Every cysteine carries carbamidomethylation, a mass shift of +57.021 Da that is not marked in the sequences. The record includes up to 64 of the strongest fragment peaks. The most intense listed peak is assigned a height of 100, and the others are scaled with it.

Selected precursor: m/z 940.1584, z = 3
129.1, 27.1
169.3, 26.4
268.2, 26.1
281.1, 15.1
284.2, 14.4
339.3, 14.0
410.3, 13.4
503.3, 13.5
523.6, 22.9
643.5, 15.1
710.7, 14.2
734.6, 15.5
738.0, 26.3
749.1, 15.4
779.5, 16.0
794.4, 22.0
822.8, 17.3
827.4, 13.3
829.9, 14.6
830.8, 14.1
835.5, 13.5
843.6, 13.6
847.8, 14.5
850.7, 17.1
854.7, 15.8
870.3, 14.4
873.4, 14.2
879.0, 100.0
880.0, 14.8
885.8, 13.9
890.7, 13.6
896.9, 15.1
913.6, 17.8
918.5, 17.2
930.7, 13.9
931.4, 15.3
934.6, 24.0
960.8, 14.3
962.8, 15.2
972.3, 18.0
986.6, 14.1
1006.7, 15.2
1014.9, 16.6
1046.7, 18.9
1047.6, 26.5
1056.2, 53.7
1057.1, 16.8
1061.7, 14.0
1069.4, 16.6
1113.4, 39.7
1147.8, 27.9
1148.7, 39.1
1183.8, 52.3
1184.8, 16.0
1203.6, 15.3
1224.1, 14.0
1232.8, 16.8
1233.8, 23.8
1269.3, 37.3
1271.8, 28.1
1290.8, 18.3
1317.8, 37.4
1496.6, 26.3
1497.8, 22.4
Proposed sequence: not identified

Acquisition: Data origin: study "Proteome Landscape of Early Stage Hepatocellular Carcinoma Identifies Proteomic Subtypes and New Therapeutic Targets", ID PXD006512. The material is from Homo sapiens. Digest: trypsin. These are HCD spectra acquired on Orbitrap Fusion. Expect fragment mass errors of up to 0.5 m/z.